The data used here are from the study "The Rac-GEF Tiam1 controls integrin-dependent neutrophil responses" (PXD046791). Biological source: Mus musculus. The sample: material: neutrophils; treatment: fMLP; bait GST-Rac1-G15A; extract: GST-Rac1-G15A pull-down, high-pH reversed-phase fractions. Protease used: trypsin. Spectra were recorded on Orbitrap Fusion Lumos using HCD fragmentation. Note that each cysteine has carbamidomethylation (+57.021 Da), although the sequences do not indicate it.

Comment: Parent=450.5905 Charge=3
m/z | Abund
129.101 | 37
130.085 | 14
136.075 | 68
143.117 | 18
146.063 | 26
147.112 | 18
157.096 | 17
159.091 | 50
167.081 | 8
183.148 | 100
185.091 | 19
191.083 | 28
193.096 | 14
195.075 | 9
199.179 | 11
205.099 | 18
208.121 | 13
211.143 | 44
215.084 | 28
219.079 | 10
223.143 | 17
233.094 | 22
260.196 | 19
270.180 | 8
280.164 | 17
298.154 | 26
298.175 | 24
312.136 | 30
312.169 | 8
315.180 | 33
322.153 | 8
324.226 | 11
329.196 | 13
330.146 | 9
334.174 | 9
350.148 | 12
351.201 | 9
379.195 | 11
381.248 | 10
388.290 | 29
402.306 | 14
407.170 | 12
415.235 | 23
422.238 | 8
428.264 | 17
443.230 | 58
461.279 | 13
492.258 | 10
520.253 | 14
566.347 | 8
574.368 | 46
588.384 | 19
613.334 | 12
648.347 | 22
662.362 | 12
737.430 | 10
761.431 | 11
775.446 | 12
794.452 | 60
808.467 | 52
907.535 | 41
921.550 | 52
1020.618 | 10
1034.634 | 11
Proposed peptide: no confident match